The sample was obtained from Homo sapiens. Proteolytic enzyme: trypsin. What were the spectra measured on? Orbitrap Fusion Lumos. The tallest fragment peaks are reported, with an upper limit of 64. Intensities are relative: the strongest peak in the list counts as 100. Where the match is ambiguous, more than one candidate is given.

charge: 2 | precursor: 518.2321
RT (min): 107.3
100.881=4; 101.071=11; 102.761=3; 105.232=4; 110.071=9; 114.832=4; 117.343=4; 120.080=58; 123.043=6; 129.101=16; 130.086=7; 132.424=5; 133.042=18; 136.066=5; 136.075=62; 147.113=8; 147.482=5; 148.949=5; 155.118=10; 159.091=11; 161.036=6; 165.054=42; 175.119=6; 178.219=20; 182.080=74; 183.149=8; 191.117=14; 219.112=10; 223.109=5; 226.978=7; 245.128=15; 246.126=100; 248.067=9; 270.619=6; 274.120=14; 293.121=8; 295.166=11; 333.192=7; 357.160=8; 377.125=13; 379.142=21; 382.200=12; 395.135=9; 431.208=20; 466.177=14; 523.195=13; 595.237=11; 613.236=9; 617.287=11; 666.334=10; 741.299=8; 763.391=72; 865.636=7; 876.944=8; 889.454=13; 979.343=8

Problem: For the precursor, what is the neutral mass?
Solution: The expression (m/z − 1.00728) × 2 evaluates to 1034.450 Da.

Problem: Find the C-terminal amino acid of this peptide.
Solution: Y (tyrosine).

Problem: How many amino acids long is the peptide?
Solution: It has 8 residues.

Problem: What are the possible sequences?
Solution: AFC[Carbamidomethyl]SFQIY
Certainty: almost certain, 99%
Also possible: none

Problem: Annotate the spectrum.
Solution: immonium Q 101.071; immonium F 120.080; immonium C(cam) 133.042; immonium Y 136.075; y1 182.080; a2 191.117; b2 219.112; y2 295.166; internal FC[Carbamidomethyl]S-H2O 377.125; b3 379.142; internal FC[Carbamidomethyl]S 395.135; b4 466.177; internal C[Carbamidomethyl]SFQ 523.195; b5-H2O 595.237; b5 613.236; b6 741.299

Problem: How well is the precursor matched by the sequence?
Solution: Calculated m/z: 518.2339; error: -3.4 ppm.

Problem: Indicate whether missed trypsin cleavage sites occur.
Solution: No, none.

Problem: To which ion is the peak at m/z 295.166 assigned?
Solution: The ion y2 accounts for m/z 295.166: the last 2 residues (IY), charge 1+.

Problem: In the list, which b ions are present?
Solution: b2, b3, b4, b5 and b6.